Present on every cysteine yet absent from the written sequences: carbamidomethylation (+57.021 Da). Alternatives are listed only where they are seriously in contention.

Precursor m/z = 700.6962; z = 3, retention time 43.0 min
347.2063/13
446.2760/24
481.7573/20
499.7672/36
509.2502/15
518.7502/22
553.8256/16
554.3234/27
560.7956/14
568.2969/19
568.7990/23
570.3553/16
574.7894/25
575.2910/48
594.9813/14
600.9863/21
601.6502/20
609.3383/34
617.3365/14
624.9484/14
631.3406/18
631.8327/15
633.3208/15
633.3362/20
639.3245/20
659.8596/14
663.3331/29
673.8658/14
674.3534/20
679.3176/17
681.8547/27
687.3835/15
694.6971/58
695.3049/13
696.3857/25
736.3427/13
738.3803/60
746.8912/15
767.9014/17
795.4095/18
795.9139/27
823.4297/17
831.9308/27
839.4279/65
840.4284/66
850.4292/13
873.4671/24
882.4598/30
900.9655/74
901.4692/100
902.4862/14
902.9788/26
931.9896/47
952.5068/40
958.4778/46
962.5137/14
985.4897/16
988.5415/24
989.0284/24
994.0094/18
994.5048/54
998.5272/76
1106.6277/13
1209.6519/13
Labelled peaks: y(3) 347.21 | y(4) 446.28 | b(10)-18^2+ 509.25 | b(11)^2+ 574.79 | y(5) 609.34 | b(12)^2+ 631.34 | y(17)^3+ 639.32 | y(12)^2+ 673.87 | int PNKDHS 679.32 | b(13)^2+ 681.85 | precursor-18^3+ 694.70 | y(6) 738.38 | y(14)^2+ 795.41 | y(14)^2+ isotope 795.91 | y(7) 839.43 | y(7) isotope 840.43 | y(16)^2+ 900.97 | y(16)^2+ isotope 901.47 | y(8) 952.51 | y(17)^2+ 958.48 | y(18)-17^2+ 985.49 | y(18)^2+ 994.01 | y(11) 1209.65
Candidate peptides:
* IADPNKDHSGLLTEYVATR 99%
Mods: none; Elemental formula: C91H146N26O31; Theoretical neutral mass: 2099.0647 Da; Mass error: +1.0 ppm; Share of listed intensity explained: 46%; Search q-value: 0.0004; Measured neutral mass: 2099.067 Da

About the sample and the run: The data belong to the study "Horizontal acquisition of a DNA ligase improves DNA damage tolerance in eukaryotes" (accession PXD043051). The sample was obtained from Adineta vaga. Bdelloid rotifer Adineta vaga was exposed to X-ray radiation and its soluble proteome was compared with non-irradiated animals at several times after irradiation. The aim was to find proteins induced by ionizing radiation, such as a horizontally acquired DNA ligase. Digestion was done with trypsin. Measurements were performed with timsTOF Pro as the instrument.